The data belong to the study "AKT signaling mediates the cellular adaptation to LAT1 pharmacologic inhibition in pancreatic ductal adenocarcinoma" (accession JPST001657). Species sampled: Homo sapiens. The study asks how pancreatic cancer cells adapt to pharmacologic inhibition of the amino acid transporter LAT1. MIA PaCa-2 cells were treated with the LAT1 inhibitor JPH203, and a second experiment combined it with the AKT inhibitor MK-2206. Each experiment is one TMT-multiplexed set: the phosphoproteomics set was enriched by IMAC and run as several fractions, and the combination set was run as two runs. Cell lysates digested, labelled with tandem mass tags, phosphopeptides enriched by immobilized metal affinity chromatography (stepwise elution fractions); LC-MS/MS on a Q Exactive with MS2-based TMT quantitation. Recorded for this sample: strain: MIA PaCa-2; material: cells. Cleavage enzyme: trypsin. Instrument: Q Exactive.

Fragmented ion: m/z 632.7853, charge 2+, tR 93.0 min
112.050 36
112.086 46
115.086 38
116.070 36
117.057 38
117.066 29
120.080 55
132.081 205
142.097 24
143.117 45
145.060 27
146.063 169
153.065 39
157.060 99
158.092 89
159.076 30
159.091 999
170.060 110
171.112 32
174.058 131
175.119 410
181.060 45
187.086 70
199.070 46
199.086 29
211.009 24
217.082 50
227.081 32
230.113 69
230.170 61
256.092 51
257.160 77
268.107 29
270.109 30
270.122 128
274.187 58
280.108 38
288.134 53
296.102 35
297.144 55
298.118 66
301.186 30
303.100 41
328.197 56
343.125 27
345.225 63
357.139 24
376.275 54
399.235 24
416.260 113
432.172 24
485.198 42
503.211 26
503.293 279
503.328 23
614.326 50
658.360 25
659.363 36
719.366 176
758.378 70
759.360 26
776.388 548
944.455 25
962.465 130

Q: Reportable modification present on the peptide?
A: Yes. The peptide carries the following: acetylation on the N-terminus.

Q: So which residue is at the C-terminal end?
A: R, that is, arginine.

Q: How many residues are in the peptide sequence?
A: Residue count: 11.

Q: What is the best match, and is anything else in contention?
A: [+42.0106]-MEWGSESAAVR
Match probability: 99%

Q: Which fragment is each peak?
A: y1 at 175.12, y2 at 274.19, y3 at 345.23, y4 at 416.26, y5 at 503.29, y7 at 719.37, y8 at 776.39, y9 at 962.47, b1 at 174.06, b2 at 303.10, y1-NH3 at 158.09, y2-NH3 at 257.16, y3-NH3 at 328.20, y4-NH3 at 399.24, y6-H2O at 614.33, y8-H2O at 758.38, y8-NH3 at 759.36, y9-H2O at 944.46, a1 at 146.06, int GS-CO at 117.07, int AV-CO at 143.12, int GS at 145.06, int SA at 159.08, int AV at 171.11, int SE-H2O at 199.07, int SE at 217.08, int SAA at 230.11, imm(R-NH3) at 112.09, imm(W) at 159.09

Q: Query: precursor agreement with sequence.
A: Compared with the calculated m/z (632.7850), the error amounts to +0.5 ppm.

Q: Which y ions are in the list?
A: y1, y2, y3, y4, y5, y7, y8 and y9.

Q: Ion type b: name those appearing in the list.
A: b1 and b2.

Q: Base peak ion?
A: The ion imm(W) gives the peak at m/z 159.091; it corresponds to the immonium ion of tryptophan.